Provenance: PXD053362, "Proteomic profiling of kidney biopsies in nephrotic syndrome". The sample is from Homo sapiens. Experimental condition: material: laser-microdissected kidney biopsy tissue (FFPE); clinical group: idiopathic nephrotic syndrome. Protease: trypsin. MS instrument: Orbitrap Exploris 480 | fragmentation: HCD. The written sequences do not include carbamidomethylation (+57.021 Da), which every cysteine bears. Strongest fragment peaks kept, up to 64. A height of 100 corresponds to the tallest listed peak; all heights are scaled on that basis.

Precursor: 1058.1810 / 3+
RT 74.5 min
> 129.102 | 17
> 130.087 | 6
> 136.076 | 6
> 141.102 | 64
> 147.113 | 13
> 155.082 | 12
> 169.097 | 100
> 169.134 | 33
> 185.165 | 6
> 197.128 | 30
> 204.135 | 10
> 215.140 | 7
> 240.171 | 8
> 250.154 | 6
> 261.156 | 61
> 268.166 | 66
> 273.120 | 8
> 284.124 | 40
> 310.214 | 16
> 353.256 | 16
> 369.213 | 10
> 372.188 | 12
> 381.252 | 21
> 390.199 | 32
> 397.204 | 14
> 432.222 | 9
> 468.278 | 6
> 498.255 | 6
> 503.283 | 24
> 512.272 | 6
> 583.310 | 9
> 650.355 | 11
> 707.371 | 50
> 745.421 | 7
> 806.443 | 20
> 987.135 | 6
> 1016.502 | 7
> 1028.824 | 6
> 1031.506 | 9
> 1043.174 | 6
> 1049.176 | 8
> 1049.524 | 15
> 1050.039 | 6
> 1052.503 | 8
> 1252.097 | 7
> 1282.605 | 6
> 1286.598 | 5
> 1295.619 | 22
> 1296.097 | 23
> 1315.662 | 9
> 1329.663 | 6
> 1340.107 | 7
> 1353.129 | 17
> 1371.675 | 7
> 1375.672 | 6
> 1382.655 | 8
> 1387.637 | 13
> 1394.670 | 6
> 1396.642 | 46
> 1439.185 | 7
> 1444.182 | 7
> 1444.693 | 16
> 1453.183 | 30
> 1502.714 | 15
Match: ISSLN(-nh3)SVHCKHIEEGGESRYM(ox)ITDIIGK
How sure: very weak, 30%
Also possible: FYVCPAVLGSQRFSSGRHYWEVEVGNK, very weak, 10%
Different peptides fit this precursor.
Precursor neutral mass: 3171.521 Da
Labelled peaks for the first candidate:
y(1)	147.113
y(2)	204.135
b(5)	498.255
b(19)(2+)	1052.503
y(1)-18	129.102
y(1)-17	130.087
imm. Y	136.076